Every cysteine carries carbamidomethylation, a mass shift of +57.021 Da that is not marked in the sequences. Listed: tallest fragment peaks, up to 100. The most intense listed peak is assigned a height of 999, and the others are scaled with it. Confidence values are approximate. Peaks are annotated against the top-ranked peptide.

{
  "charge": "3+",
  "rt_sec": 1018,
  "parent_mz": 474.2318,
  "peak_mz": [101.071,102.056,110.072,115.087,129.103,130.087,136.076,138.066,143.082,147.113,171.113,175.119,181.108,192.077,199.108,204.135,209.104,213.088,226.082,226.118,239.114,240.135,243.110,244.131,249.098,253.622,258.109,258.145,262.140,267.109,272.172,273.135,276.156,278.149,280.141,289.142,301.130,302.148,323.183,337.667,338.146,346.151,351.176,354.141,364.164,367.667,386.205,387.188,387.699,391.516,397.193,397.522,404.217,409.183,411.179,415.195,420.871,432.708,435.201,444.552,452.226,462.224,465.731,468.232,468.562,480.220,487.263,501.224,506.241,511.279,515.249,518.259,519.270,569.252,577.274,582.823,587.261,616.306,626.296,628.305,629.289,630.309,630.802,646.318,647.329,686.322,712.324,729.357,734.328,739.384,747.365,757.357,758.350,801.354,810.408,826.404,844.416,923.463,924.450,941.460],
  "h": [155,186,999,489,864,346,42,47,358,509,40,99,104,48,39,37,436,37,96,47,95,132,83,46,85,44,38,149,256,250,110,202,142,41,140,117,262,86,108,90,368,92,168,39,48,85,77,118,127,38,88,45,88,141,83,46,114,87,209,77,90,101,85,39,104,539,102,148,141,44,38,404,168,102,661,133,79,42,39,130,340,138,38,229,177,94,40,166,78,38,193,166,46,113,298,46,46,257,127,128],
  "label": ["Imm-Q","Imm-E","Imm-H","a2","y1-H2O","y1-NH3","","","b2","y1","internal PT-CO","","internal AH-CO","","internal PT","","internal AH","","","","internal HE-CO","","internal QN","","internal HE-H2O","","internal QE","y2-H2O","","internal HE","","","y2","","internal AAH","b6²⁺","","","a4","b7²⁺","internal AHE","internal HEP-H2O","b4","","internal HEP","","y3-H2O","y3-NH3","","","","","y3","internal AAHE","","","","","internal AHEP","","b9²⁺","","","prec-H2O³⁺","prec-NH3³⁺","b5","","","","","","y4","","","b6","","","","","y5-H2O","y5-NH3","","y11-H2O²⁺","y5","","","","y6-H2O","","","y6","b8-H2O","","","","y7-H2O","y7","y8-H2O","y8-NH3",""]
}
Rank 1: AAAHEPPTQNQEK [99%]
Modified residues: none; Elemental formula: C59H93N19O22; Explained intensity: 69%; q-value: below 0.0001; From protein: Threonine--tRNA ligase 2, cytoplasmic (Tars3, Q8BLY2); Residues: 86-98; Residues whose order the peaks leave open: A3-H4

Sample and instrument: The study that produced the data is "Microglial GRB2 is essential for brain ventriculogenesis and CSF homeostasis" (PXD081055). The sample comes from Mus musculus. Recorded for this sample: material: whole brain; genotype: microglia-specific Grb2 knockout (Cx3cr1-Cre Grb2 fl/fl); health: hydrocephalus. Proteolysis was carried out with trypsin. Note that the data were acquired on Q Exactive Plus with HCD fragmentation.